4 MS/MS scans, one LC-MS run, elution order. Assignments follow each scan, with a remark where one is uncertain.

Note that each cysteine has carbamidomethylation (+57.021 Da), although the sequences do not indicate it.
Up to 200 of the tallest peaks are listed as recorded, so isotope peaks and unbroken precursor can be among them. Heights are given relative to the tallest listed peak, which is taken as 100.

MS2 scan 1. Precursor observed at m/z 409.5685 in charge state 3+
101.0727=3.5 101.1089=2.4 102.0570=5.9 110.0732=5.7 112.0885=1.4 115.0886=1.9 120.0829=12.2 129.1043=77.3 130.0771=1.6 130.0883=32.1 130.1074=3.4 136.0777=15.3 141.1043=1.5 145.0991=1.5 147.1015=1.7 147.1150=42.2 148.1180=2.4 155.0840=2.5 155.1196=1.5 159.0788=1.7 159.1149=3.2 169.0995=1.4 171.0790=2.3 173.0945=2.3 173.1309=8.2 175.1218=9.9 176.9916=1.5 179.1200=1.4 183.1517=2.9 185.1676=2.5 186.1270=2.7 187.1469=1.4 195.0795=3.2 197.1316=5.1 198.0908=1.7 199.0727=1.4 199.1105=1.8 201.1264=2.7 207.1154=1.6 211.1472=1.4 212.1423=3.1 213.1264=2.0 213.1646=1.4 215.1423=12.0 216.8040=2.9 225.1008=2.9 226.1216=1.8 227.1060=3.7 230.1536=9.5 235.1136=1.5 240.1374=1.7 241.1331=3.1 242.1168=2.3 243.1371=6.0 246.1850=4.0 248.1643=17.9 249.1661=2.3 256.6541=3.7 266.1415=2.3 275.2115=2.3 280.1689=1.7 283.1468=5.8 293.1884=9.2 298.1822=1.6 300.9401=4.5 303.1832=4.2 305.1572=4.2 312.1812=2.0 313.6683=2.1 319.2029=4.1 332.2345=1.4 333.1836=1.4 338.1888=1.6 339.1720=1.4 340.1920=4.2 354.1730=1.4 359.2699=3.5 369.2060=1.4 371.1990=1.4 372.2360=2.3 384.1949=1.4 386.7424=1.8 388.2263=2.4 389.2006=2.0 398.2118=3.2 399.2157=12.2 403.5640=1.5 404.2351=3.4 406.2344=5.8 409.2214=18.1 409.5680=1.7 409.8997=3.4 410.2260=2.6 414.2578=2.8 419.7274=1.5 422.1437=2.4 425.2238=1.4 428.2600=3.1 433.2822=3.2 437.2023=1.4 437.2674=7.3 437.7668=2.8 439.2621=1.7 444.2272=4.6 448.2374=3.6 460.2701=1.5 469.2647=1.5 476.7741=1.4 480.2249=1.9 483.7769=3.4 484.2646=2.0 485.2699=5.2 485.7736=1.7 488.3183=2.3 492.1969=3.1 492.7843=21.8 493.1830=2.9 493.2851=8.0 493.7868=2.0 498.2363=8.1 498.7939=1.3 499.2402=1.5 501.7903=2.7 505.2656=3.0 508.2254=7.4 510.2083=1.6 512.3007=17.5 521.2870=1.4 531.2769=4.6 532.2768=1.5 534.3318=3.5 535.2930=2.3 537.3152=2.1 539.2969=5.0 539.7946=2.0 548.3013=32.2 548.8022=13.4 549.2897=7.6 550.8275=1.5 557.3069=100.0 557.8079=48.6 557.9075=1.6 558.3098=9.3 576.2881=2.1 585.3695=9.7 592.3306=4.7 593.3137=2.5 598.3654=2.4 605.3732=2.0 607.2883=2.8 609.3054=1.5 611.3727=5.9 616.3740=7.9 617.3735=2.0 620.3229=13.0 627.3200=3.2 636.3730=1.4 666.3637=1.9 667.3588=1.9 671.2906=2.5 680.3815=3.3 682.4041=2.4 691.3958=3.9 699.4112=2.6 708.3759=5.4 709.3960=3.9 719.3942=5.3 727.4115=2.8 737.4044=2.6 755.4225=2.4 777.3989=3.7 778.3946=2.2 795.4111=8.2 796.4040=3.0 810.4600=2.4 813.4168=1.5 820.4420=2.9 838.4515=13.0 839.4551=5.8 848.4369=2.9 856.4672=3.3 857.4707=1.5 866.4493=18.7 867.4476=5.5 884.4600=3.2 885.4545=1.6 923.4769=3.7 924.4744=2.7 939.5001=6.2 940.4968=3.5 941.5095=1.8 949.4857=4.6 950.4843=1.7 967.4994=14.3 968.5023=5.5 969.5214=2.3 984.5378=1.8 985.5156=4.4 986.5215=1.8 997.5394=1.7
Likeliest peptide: IEE(-h2o)TRPLSATK (uncertain); else IEET(-h2o)RPLSATK (outside chance)
Too few site-determining ions to place the modification firmly.
Protein: Small ribosomal subunit protein uS17 (rpsQ, A0A1D2KD04)
Identified fragments (first sequence):
* 557.3069 = y10++
* 129.1043 = y1-H2O
* 557.8079 = y10++ 13C
* 147.1150 = y1
* 548.3013 = y10-H2O++
* 130.0883 = y1-NH3
* 492.7843 = y9++
* 248.1643 = y2
* 548.8022 = y10-H2O++ 13C
* 215.1423 = a2
* 230.1536 = y2-H2O
* 558.3098 = y10++ 13C2
* 498.2363 = int. EE(-h2o)TR
* 493.2851 = y9++ 13C
* 616.3740 = y6
* 437.2674 = y8++
* 243.1371 = b2
* 102.0570 = imm(E)
* 406.2344 = y4
* 708.3759 = b6
* 319.2029 = y3
* 483.7769 = y9-H2O++
* 130.1074 = y1-H2O 13C
* 680.3815 = a6
* 428.2600 = y8-H2O++
* 437.7668 = y8++ 13C
* 593.3137 = b5-H2O
* 598.3654 = y6-H2O
* 101.1089 = imm(K)
* 388.2263 = y4-H2O
* 148.1180 = y1 13C
* 249.1661 = y2 13C
* 493.7868 = y9++ 13C2
* 617.3735 = y6 13C
* 386.7424 = y7++
* 409.5680 = precursor+++
* 280.1689 = int. PLS-H2O
* 298.1822 = int. PLS
* 403.5640 = precursor-H2O+++
* 499.2402 = int. EE(-h2o)TR 13C
* 354.1730 = b3
* 112.0885 = imm(R-NH3)

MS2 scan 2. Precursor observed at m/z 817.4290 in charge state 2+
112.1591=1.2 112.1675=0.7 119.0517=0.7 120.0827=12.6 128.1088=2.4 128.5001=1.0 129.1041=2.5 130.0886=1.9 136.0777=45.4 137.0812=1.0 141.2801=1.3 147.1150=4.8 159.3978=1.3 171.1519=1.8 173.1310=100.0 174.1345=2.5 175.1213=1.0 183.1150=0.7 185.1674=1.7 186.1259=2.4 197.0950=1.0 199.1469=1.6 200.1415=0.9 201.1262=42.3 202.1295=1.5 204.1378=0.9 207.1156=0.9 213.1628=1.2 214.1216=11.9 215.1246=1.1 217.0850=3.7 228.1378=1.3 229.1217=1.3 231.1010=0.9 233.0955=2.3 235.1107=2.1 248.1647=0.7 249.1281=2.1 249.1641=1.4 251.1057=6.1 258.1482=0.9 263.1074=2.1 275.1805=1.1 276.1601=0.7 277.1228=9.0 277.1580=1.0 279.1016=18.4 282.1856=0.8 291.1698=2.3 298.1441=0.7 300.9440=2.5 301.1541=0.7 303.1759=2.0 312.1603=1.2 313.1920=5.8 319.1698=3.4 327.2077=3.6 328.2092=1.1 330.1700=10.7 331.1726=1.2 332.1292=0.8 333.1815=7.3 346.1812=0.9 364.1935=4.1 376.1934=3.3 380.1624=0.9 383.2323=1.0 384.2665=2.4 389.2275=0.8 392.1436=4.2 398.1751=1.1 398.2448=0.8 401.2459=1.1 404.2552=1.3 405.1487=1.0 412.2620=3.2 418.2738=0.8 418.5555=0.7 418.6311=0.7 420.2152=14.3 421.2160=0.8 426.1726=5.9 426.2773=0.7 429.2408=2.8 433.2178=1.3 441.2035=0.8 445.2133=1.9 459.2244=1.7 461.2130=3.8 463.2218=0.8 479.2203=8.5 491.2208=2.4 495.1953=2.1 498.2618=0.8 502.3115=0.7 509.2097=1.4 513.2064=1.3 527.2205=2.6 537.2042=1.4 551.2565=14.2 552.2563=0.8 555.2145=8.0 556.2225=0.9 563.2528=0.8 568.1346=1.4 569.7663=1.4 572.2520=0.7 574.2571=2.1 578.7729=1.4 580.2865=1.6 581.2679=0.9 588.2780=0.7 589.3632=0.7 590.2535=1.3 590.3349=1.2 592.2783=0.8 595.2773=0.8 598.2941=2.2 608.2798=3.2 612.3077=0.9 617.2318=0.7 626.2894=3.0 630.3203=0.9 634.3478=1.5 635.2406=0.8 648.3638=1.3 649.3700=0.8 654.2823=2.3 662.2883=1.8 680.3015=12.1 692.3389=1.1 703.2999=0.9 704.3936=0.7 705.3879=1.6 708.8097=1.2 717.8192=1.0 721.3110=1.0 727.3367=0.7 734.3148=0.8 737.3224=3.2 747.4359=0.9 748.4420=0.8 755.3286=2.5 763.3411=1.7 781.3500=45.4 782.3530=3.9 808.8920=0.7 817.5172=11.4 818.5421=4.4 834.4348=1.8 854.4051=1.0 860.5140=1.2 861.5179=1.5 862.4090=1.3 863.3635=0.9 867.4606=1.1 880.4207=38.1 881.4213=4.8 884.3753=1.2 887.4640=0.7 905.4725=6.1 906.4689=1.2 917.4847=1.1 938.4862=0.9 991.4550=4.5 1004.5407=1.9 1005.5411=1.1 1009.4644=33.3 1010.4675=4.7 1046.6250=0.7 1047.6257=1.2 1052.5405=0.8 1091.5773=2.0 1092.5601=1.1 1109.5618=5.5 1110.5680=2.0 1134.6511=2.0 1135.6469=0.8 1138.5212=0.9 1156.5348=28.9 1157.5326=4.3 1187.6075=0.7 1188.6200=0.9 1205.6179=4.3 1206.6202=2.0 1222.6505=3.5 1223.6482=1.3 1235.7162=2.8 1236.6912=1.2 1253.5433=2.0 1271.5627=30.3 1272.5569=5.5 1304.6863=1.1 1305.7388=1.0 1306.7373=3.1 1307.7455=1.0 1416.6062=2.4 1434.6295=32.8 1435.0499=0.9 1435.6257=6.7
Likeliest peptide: unassigned

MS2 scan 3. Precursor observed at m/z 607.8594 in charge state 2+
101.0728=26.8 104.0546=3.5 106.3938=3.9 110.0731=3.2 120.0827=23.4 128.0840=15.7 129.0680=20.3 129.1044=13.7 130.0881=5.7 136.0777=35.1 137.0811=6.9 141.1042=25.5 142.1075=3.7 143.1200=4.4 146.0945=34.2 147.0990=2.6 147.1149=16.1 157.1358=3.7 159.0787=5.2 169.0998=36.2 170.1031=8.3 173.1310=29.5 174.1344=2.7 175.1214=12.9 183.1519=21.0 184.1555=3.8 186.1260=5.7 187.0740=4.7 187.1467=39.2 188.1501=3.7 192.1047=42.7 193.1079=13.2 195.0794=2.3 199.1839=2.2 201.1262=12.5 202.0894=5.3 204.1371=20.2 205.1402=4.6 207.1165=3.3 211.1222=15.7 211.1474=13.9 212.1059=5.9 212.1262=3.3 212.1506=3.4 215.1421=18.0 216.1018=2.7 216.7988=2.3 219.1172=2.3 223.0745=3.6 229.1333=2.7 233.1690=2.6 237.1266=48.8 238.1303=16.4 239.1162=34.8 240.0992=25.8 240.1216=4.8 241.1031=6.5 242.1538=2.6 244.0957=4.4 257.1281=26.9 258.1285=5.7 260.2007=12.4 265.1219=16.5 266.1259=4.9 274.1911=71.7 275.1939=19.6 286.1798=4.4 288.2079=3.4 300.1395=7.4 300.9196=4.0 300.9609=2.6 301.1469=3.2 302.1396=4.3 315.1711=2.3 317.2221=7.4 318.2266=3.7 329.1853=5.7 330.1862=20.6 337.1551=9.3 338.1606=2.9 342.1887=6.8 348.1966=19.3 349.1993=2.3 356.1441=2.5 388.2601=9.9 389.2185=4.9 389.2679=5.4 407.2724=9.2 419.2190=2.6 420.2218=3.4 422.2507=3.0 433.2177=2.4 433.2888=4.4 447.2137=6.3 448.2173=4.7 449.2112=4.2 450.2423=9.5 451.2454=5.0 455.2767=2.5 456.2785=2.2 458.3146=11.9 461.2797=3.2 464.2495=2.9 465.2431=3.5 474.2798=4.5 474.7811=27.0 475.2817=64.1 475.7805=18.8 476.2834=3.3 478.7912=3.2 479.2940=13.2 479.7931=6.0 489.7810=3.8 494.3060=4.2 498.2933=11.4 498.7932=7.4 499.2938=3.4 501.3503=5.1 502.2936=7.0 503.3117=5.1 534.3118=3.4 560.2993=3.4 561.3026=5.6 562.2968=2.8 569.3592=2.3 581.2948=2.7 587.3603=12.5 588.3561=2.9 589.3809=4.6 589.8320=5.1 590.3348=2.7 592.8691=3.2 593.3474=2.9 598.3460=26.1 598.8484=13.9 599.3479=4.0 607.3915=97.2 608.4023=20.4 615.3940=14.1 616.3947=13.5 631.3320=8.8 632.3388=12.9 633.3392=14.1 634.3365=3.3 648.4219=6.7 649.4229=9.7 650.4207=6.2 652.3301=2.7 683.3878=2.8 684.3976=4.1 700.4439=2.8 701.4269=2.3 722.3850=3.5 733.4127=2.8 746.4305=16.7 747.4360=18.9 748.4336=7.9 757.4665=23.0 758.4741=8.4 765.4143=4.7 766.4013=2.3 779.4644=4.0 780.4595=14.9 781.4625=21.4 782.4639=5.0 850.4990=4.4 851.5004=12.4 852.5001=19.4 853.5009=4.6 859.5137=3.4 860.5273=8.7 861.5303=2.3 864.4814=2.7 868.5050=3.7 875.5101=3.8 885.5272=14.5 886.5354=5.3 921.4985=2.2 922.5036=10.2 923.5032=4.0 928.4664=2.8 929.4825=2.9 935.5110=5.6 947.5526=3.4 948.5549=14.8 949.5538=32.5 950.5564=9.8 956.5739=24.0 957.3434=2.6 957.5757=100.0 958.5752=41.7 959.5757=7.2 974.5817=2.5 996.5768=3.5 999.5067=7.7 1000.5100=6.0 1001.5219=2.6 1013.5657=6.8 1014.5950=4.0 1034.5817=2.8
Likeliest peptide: SLQQGIEGLLR selected as M+1 (favoured)
Identified fragments:
* 173.1310 = a2
* 101.0728 = imm(Q)
* 598.3460 = precursor-H2O++
* 757.4665 = y7
* 885.5272 = y8
* 598.8484 = precursor-H2O++ 13C
* 175.1214 = y1
* 587.3603 = y5
* 201.1262 = b2
* 458.3146 = y4
* 498.2933 = y9-H2O++
* 758.4741 = y7 13C
* 498.7932 = y9-H2O++ 13C
* 329.1853 = b3
* 886.5354 = y8 13C
* 599.3479 = precursor-H2O++ 13C2
* 868.5050 = y8-NH3
* 499.2938 = y9-H2O++ 13C2
* 288.2079 = y2
* 700.4439 = y6
* 174.1344 = a2 13C

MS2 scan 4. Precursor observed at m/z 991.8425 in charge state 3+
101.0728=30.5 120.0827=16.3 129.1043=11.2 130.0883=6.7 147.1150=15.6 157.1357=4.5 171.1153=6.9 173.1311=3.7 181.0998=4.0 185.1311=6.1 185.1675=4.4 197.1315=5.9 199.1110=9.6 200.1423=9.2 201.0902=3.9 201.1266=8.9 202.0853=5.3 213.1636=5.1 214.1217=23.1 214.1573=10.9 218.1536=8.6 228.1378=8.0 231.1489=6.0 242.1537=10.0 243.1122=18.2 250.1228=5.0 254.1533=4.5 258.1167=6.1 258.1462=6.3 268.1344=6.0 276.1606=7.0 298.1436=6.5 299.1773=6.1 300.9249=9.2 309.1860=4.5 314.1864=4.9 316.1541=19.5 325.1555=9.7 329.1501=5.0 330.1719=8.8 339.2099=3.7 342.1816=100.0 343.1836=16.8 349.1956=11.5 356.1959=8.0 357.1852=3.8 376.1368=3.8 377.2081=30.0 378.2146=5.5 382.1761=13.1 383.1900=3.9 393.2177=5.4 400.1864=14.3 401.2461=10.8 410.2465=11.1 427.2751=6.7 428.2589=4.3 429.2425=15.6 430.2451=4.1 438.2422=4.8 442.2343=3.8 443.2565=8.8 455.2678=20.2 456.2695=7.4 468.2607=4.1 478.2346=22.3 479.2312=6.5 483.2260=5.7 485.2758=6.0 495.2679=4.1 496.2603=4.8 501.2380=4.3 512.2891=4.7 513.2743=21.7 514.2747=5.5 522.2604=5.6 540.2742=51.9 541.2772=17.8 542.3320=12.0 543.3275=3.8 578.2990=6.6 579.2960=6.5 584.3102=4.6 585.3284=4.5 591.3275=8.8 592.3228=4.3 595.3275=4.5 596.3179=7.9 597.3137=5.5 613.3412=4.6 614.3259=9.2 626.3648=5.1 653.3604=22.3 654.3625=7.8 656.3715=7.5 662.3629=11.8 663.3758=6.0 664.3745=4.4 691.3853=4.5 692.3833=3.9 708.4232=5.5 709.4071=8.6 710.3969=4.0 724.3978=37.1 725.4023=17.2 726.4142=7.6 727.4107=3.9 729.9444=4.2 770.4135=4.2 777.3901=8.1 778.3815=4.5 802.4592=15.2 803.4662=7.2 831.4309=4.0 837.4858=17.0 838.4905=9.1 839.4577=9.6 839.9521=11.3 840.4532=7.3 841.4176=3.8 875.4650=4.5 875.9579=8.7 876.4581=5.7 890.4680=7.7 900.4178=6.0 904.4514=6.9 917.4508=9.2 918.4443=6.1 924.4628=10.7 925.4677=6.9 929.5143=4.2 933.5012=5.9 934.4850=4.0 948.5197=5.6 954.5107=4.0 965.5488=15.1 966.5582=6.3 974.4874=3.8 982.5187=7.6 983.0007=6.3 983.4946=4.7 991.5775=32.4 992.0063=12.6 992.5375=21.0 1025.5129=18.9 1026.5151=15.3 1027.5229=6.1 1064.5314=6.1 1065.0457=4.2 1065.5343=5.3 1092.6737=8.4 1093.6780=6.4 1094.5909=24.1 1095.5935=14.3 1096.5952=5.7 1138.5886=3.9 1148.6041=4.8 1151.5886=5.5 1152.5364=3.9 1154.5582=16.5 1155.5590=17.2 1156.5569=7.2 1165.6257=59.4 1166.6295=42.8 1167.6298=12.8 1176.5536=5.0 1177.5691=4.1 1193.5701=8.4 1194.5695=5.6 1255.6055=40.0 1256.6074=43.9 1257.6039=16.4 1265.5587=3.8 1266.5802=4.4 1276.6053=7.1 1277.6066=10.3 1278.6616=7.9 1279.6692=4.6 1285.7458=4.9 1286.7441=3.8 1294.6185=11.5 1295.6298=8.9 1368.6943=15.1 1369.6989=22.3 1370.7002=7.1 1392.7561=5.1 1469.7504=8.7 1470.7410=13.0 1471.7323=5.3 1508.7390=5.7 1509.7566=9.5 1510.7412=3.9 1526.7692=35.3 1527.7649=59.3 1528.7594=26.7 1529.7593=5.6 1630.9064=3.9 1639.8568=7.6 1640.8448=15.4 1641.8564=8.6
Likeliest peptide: VTDLLNNM(ox)FETPTSNIAEQIAIYTEK selected as M+2 (probable); else VTDLLNNM(ox)FETPTSN(deam)IAEQIAIYTEK selected as M+1 (outside chance)
The extra dalton could be deamidation or an isotope peak.
Modifications: oxidation on M8 | Explained intensity: 44% | Protein: Pyruvate dehydrogenase E1 component subunit alpha (pdhA, A0A1D2LH44) | Residues the ladder does not order: V1-T2, P12-S14, N15-I16
Identified fragments (first sequence):
* 342.1816 = int. LNN
* 1165.6257 = y10
* 540.2742 = y4
* 1166.6295 = y10 13C
* 724.3978 = y6
* 101.0728 = imm(Q)
* 377.2081 = y3
* 1094.5909 = y9
* 653.3604 = y5
* 513.2743 = int. PTSNI
* 455.2678 = int. LLNN
* 316.1541 = b3
* 541.2772 = y4 13C
* 725.4023 = y6 13C
* 837.4858 = y7
* 343.1836 = int. LNN 13C
* 120.0827 = imm(F)
* 429.2425 = b4
* 147.1150 = y1
* 965.5488 = y8
* 400.1864 = int. PTSN
* 1095.5935 = y9 13C
* 1167.6298 = y10 13C2
* 542.3320 = b5
* 1294.6185 = b11
* 839.9521 = y15++ 13C
* 129.1043 = y1-H2O
* 401.2461 = a4
* 924.4628 = y24+++
* 1277.6066 = b11-H2O 13C
* 839.4577 = y15++
* 917.4508 = b8
* 838.4905 = y7 13C
* 1295.6298 = b11 13C
* 201.1266 = b2
* 330.1719 = int. TDL
* 443.2565 = int. TDLL
* 1193.5701 = b10
* 654.3625 = y5 13C
* 656.3715 = b6
* 456.2695 = int. LLNN 13C
* 840.4532 = y15++ 13C2
* 1276.6053 = b11-H2O
* 276.1606 = y2
* 130.0883 = y1-NH3
* 298.1436 = b3-H2O
* 966.5582 = y8 13C
* 258.1462 = y2-H2O
* 299.1773 = int. NIA
* 1064.5314 = b9
* 1096.5952 = y9 13C2
* 1194.5695 = b10 13C
* 522.2604 = y4-H2O
* 948.5197 = y8-NH3
* 378.2146 = y3 13C
* 514.2747 = int. PTSNI 13C
* 1065.5343 = b9 13C
* 1392.7561 = y12
* 329.1501 = int. AEQ
* 1148.6041 = y10-NH3
* 584.3102 = int. PTSNIA
* 770.4135 = b7
* 430.2451 = b4 13C
* 442.2343 = int. IAEQ
* 376.1368 = int. NNM(ox)
* 173.1311 = a2

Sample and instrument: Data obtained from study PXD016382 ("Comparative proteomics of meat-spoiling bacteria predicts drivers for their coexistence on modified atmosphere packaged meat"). Recorded for this sample: material: bacterial cells; medium: meat simulation medium; time: exponential growth phase. The protease here was trypsin. These are HCD spectra acquired on Q Exactive HF-X.